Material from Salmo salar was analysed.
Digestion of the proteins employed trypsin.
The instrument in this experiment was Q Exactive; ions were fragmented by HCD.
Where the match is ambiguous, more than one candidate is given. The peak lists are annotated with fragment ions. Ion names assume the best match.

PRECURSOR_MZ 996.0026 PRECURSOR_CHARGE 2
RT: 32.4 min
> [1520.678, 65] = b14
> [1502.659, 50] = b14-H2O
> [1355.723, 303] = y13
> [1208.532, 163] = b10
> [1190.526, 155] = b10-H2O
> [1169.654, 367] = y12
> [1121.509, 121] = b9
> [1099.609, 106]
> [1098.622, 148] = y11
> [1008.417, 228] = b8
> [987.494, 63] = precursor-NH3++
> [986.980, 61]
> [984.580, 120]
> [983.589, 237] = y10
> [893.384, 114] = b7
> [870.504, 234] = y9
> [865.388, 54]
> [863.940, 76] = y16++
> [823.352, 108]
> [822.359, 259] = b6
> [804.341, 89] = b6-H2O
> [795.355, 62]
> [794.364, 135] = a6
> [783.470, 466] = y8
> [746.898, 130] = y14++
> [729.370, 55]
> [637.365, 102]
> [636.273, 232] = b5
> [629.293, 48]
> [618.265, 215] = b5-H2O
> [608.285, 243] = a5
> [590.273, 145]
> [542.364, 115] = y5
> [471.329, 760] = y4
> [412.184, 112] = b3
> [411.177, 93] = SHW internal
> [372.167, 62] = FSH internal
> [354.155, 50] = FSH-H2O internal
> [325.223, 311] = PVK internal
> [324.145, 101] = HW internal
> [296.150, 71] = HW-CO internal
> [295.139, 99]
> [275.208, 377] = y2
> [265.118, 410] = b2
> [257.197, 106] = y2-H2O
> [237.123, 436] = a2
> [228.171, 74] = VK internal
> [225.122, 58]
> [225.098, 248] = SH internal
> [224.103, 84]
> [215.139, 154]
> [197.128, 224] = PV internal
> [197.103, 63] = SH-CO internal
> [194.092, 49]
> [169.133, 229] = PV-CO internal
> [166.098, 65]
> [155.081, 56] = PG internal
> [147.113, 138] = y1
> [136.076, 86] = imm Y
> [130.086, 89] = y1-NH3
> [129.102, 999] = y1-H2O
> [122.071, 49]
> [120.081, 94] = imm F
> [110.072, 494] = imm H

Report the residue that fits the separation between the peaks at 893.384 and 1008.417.
The gap comes to 115.033. The residue that fits is aspartate (D), residue mass 115.027.

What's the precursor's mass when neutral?
Evaluating 2 × (m/z − 1.00728) gives 1989.991 Da.

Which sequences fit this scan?
TYFSHWADLSPGSAPVKK
Conf.: 99%

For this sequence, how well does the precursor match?
The error is -2.1 ppm relative to the theoretical m/z of 996.0047.